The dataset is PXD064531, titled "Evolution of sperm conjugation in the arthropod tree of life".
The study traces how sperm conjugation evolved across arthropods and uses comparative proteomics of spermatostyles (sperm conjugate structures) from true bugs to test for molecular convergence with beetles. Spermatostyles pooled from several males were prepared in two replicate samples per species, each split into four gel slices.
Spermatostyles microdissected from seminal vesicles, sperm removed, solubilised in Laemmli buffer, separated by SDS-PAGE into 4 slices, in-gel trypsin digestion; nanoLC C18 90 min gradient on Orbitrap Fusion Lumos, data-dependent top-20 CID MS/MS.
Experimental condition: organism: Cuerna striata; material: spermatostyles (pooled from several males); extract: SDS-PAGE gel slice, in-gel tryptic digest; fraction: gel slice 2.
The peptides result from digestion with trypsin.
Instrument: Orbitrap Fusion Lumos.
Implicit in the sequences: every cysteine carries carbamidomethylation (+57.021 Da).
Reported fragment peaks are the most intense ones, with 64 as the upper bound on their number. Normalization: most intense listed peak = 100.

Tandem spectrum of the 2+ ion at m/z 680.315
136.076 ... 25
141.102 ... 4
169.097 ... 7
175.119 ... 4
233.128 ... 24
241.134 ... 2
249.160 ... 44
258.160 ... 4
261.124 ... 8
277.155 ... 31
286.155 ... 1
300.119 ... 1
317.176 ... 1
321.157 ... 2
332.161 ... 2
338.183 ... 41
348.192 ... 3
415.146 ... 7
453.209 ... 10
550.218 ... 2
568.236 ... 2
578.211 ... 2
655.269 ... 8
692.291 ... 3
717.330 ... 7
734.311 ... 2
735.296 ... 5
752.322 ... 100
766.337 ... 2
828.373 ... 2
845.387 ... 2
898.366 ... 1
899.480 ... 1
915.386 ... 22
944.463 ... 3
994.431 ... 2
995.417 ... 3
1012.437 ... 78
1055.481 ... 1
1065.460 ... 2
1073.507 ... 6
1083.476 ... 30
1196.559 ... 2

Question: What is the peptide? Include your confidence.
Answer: {"YLAPYPSDDYR": "very strong"}

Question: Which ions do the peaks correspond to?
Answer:
- Imm-Y, 136.08
- internal AP-28, 141.10
- internal AP, 169.10
- y1, 175.12
- internal PY-28, 233.13
- a2, 249.16
- internal PY, 261.12
- b2, 277.16
- internal PSD, 300.12
- y2-17, 321.16
- internal APY, 332.16
- y2, 338.18
- b3, 348.19
- internal PSDD, 415.15
- y3, 453.21
- y4, 568.24
- internal PSDDY, 578.21
- y5, 655.27
- y6-18, 734.31
- y6-17, 735.30
- y6, 752.32
- y7-17, 898.37
- y7, 915.39
- y8-18, 994.43
- y8-17, 995.42
- y8, 1012.44
- y9-18, 1065.46
- y9, 1083.48
- y10, 1196.56

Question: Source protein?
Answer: Uncharacterized protein (g.35921, A0A1B6FBF4, Cuerna arida), residues 69 to 79; it is shared, with other genes numbering 1.

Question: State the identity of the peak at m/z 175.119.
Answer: m/z 175.119: y1, the last residue (R), charge 1+.